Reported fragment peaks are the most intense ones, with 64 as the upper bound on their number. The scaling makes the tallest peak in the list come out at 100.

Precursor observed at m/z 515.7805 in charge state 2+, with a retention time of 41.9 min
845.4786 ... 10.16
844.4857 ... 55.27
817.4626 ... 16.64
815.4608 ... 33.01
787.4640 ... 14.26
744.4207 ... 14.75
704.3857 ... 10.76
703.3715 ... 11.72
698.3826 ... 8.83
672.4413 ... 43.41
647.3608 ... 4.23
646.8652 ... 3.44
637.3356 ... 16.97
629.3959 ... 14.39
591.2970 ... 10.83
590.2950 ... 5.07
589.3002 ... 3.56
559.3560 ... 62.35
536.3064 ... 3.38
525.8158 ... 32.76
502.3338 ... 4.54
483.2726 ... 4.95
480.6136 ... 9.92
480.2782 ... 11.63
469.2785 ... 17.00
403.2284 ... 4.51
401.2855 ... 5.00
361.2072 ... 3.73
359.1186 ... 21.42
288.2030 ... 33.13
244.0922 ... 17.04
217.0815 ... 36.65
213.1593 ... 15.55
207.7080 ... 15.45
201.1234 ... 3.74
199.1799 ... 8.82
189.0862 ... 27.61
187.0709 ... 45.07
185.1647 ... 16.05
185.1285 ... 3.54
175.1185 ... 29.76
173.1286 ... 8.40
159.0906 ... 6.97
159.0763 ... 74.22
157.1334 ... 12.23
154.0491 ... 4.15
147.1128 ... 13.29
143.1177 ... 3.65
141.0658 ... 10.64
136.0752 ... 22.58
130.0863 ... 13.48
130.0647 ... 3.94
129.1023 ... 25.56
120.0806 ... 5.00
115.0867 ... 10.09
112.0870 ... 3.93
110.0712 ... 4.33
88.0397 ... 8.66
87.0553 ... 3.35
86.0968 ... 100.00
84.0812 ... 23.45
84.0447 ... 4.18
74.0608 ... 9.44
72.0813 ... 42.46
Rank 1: DAGDLGTLIR
Match confidence: 0.99
Not ruled out: none close
Mods: none
Molecular formula: C43H75N13O16
Calculated monoisotopic mass: 1029.5455 Da
Precursor error: +0.9 ppm
Bonds covered: 8 of 9
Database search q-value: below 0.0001
Neutral mass: 1029.546 Da
Residues the ladder does not order: D1-A2
Explained peaks: y1 175.12, y2 288.20, y3 401.29, y4 502.33, y5 559.36, y6 672.44, y7 787.46, y8 844.49, b2 187.07, b3 244.09, b4 359.12, a1 88.04, a2 159.08, imm. T 74.06, imm. L/I 86.10, imm. R-NH3 112.09
Likely co-fragmented peptide: SEADLLDIR, charge 2, m/z 516.27; its peaks: b2 217.08, y3 403.23, y5 629.40, y6 744.42, y7 815.46

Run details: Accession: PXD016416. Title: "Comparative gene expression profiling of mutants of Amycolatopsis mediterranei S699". This sample is of Amycolatopsis mediterranei S699 origin. Sample conditions: material: cells. Protein cleavage by trypsin. Mass spectrometer: Q Exactive.